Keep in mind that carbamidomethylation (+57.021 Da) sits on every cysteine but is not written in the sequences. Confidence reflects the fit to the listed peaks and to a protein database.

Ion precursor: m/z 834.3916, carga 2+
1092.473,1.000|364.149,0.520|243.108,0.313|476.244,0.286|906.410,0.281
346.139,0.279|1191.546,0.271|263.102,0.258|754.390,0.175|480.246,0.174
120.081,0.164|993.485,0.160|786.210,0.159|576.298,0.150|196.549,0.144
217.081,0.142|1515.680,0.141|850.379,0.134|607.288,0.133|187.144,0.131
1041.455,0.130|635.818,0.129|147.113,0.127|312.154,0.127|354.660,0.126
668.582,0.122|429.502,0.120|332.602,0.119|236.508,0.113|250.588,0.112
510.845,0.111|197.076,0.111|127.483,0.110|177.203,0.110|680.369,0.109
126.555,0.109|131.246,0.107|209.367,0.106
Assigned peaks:
immonium F 120.081
y1+ 147.113
internal DT 217.081
internal GGQ 243.108
b2+ 263.102
b3-H2O+ 346.139
b3+ 364.149
y5+ 476.244
b5+ 576.298
y6+ 607.288
y10+ 906.410
y12+ 1092.473
y13+ 1191.546
Peptide candidates:
1. FDTLVGEGGGQMSGGQK (0.99)
Molecular formula: C69H110N20O26S | Calculated monoisotopic mass: 1666.7621 Da | Error: +3.9 ppm | Matched intensity: 55% | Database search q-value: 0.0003

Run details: Source species: Sparus aurata. The enzyme used for digestion was trypsin. Instrument: Q Exactive.